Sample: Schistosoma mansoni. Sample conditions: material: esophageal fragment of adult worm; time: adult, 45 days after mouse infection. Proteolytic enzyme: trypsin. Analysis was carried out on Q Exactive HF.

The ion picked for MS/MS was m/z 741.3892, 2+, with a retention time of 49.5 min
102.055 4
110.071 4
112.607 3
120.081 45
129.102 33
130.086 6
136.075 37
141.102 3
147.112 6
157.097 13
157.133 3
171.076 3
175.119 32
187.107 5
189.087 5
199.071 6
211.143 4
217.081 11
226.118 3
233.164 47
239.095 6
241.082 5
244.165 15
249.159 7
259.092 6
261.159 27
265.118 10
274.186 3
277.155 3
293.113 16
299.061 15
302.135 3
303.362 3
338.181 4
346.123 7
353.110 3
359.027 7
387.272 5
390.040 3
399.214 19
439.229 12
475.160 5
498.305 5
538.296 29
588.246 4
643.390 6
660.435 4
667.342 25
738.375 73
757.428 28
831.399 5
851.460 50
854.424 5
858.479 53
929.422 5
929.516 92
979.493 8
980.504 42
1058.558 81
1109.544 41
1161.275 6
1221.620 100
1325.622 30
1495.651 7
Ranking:
1. FLYEATNQQLVR: 99%
Mods: none
Monoisotopic mass: 1480.7674 Da
Precursor mass error: -2.4 ppm
Backbone bonds with an ion: 9 of 11
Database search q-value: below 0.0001
Protein's organism: Schistosoma mansoni
Measured neutral mass: 1480.764 Da
Order taken from the database: F1-L2
Fragment matches:
y1 +R	175.119
y2 +V	274.186
y3 +L	387.272
y5 +QQ	643.390
y6 +N	757.428
y7 +T	858.479
y8 +A	929.516
y9 +E	1058.558
y10 +Y	1221.620
b2 +FL	261.159
y4-NH3	498.305
a2	233.164
internal-LY-CO	249.159
internal-YE-CO	265.118
internal-LY	277.155
internal-YE	293.113
internal-EAT	302.135
immonium E	102.055
immonium F	120.081
immonium Y	136.075
Likely also present: GVSEEELAEVTYR, charge 2, m/z 741.36; its peaks: b2 157.097, y2 338.181, y3 439.229, y4 538.296, y5 667.342, y6 738.375, y7 851.460, y8 980.504, y9 1109.544, y11 1325.622